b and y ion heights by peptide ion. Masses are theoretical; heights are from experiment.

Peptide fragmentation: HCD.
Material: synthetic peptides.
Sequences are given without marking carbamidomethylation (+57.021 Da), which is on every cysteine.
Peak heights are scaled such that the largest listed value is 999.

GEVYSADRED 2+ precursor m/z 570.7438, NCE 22
855.3479 / 999 y7
692.2845 / 809 y6
286.1397 / 579 b3
187.0713 / 440 b2
477.7118 / 300 y8++
605.2526 / 260 y5
954.4163 / 200 y8
534.2155 / 160 y4
449.2031 / 120 b4
428.1776 / 90 y7++
536.2351 / 80 b5
878.4003 / 50 b8
504.2251 / 30 b9++
607.2722 / 30 b6

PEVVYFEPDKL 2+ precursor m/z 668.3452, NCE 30
227.1026 / 999 b2
326.1711 / 779 b3
472.2766 / 649 y4
911.4509 / 400 y7
1010.5193 / 310 y8
1109.5878 / 310 y9
425.2395 / 270 b4
748.3876 / 190 y6
260.1969 / 140 y2
1238.6304 / 120 y10
588.3028 / 110 b5
601.3192 / 110 y5
864.4138 / 80 b7
735.3712 / 60 b6
375.2238 / 30 y3
1076.4935 / 20 b9

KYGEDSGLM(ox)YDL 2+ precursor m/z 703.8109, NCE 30
850.3941 / 999 b8
997.4295 / 729 b9
247.1288 / 559 y2
737.3101 / 330 b7
499.2184 / 280 b9++
410.1922 / 190 y3
132.1019 / 180 y1
1160.4928 / 170 b10
593.2566 / 150 b5
1275.5198 / 150 b11
425.7007 / 100 b8++
557.2276 / 100 y4
680.2886 / 90 b6
478.2296 / 70 b4
638.2635 / 70 b11++
292.1656 / 60 b2
349.1870 / 30 b3
580.7501 / 30 b10++

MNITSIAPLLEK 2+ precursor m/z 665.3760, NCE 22
246.0907 / 999 b2
971.5771 / 939 y9
870.5295 / 609 y8
670.4134 / 559 y6
359.1747 / 509 b3
599.3763 / 340 y5
783.4974 / 300 y7
1084.6613 / 300 y10
460.2224 / 270 b4
542.8342 / 70 y10++
547.2545 / 70 b5
660.3385 / 70 b6
276.1554 / 60 y2
731.3756 / 60 b7
599.8557 / 50 y11++
1198.7042 / 50 y11
147.1128 / 30 y1
389.2395 / 30 y3
486.2922 / 10 y9++
1054.5966 / 10 b10

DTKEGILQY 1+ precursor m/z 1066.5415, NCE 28
644.3250 / 999 b6
757.4091 / 889 b7
885.4677 / 769 b8
951.5146 / 549 y8
474.2195 / 370 b4
531.2409 / 370 b5
850.4669 / 350 y7
310.1397 / 150 y2
722.3719 / 140 y6
423.2238 / 110 y3
345.1768 / 100 b3

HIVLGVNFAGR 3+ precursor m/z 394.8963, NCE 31
520.3242 / 999 b5
303.1775 / 789 y3
564.2889 / 759 y5
450.2459 / 649 y4
251.1503 / 639 b2
232.1404 / 569 y2
350.2187 / 470 b3
175.1190 / 280 y1
619.3926 / 160 b6
463.3027 / 120 b4
733.4355 / 100 b7
225.6266 / 40 y4++
720.3787 / 20 y7

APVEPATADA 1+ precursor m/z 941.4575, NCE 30
545.2566 / 999 y6
397.2082 / 310 b4
169.0972 / 150 b2
565.2980 / 130 b6
666.3457 / 130 b7
674.2991 / 130 y7
268.1656 / 110 b3
377.1667 / 90 y4
852.4098 / 90 b9
494.2609 / 80 b5
737.3828 / 80 b8
870.4203 / 50 y9
205.0819 / 40 y2